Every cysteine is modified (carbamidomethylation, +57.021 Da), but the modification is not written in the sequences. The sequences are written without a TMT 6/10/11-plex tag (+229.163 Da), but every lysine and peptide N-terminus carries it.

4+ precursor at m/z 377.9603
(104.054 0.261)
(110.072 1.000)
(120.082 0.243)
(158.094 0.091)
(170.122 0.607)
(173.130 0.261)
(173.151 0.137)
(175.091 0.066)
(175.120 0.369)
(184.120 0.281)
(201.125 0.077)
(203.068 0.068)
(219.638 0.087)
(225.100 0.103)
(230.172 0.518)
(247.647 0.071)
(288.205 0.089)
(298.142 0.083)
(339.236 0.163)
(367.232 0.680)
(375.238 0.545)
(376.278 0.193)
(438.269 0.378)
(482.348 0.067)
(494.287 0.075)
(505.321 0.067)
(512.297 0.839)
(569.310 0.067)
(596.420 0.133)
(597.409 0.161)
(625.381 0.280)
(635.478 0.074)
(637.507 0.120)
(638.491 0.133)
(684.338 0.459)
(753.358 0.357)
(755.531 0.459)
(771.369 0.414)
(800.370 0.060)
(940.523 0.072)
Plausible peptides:
#1 HAMDSLIHSIR	confident, 99%
Mods: only the fixed ones
Intensity explained: 75%
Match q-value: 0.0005
From protein: Aminopeptidase N (pepN, Q0KCX9)
Protein positions: 228-238
Taxon: Cupriavidus necator
Residues whose order the peaks leave open: none
Labelled peaks:
(104.054 0.261) Imm-M
(110.072 1.000) Imm-H
(120.082 0.243) ?
(158.094 0.091) y1-NH3+
(170.122 0.607) ?
(173.130 0.261) internal SL-CO
(173.151 0.137) ?
(175.091 0.066) ?
(175.120 0.369) y1+
(184.120 0.281) b1++
(201.125 0.077) internal SL
(203.068 0.068) internal DS
(219.638 0.087) b2++
(225.100 0.103) internal HS
(230.172 0.518) cleaved tag
(247.647 0.071) y4-H2O++
(288.205 0.089) y2+
(298.142 0.083) ?
(339.236 0.163) a1+
(367.232 0.680) b1+
(375.238 0.545) y3+
(376.278 0.193) ?
(438.269 0.378) b2+
(482.348 0.067) ?
(494.287 0.075) y4-H2O+
(505.321 0.067) ?
(512.297 0.839) y4+
(569.310 0.067) b3+
(596.420 0.133) ?
(597.409 0.161) ?
(625.381 0.280) y5+
(635.478 0.074) ?
(637.507 0.120) ?
(638.491 0.133) ?
(684.338 0.459) b4+
(753.358 0.357) b5-H2O+
(755.531 0.459) ?
(771.369 0.414) b5+
(800.370 0.060) ?
(940.523 0.072) y8+

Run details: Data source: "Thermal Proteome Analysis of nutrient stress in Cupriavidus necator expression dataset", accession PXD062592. This one is from Cupriavidus necator H16. The sample: strain: H16; material: cells. The protease here was trypsin. Which instrument? Q Exactive. Processing: isotope clusters collapsed and converted to charge 1; other peaks left as measured.